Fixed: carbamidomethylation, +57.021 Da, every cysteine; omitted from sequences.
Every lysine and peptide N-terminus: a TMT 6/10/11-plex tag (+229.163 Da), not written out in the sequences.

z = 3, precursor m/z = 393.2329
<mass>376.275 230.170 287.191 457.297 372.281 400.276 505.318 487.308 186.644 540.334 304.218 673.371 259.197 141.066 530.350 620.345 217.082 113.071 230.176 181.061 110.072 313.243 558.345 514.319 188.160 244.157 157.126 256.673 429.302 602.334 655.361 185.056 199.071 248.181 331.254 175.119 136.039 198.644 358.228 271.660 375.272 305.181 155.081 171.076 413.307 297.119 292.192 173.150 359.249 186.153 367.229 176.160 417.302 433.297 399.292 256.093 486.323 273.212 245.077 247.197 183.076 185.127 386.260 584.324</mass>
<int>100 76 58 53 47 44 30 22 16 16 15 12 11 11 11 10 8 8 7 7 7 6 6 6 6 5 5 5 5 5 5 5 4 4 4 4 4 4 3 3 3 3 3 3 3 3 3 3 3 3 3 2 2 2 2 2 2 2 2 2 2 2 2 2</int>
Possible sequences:
  GIGTDEK	very high
Mods: only the fixed ones | Molecular formula: C45[13C]8H90N10[15N]2O17 | Error: +1.1 ppm | Explained intensity: 74% | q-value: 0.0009 | Observed mass: 1176.677 Da | Stretches of unproven order: none
Annotation: [(199.071, "internal TD-18"), (217.082, "internal TD"), (230.170, "intact tag"), (244.157, "y2-18^2"), (245.077, "internal DE"), (259.197, "a1"), (287.191, "b1"), (359.249, "y1-17"), (372.281, "a2"), (376.275, "y1"), (400.276, "b2"), (429.302, "a3"), (457.297, "b3"), (487.308, "y2-18"), (505.318, "y2"), (530.350, "a4"), (540.334, "b4-18"), (558.345, "b4"), (602.334, "y3-18"), (620.345, "y3"), (655.361, "b5-18"), (673.371, "b5")]

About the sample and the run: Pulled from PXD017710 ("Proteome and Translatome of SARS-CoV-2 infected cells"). The sample comes from Homo sapiens. Conditions of this sample: run type: fraction series; material: cells; fraction: 3. Enzyme: trypsin. These are HCD spectra acquired on Q Exactive HF.